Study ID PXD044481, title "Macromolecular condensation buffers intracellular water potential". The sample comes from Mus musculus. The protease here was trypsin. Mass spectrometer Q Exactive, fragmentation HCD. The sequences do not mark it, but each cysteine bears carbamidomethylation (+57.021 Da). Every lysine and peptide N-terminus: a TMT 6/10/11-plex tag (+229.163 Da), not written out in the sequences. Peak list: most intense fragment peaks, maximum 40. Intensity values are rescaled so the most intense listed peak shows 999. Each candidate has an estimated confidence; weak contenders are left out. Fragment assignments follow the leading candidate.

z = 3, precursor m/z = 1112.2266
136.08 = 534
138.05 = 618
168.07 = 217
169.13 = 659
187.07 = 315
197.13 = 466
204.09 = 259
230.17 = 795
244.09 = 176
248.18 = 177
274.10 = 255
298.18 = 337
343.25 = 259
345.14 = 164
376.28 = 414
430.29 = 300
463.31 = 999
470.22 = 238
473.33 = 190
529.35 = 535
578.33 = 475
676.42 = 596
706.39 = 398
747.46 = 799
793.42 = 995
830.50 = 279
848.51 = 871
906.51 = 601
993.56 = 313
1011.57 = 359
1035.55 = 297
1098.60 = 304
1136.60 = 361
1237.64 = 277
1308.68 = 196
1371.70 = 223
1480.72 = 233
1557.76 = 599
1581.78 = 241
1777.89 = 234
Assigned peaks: imm. Y = 136.08 | int. PV-CO = 169.13 | int. GE = 187.07 | int. PV = 197.13 | intact tag = 230.17 | int. QD = 244.09 | int. SGE = 274.10 | int. PVT = 298.18 | b1 = 343.25 | int. TGDA = 345.14 | y1 = 376.28 | b2 = 430.29 | y2 = 463.31 | int. PVTGD = 470.22 | b3 = 529.35 | y3 = 578.33 | b4 = 676.42 | y4 = 706.39 | b5 = 747.46 | y5 = 793.42 | b6-H2O = 830.50 | b6 = 848.51 | y6 = 906.51 | b7-H2O = 993.56 | b7 = 1011.57 | y7 = 1035.55 | b8 = 1098.60 | y8 = 1136.60 | y9 = 1237.64 | y10 = 1308.68 | b11 = 1371.70 | y12 = 1480.72 | b13 = 1557.76 | y13 = 1581.78 | y15 = 1777.89
Proposed peptide: ISVFATYSSGEGEPVTGDATTELSQDSK
Est. probability: 99%
Elemental formula: C138[13C]8H230N32[15N]2O54
Bonds covered: 22 of 27
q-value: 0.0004
From protein: Collagen alpha-1(XII) chain (Col12a1, Q60847)
Protein positions: 973-1000
Organism: Mus musculus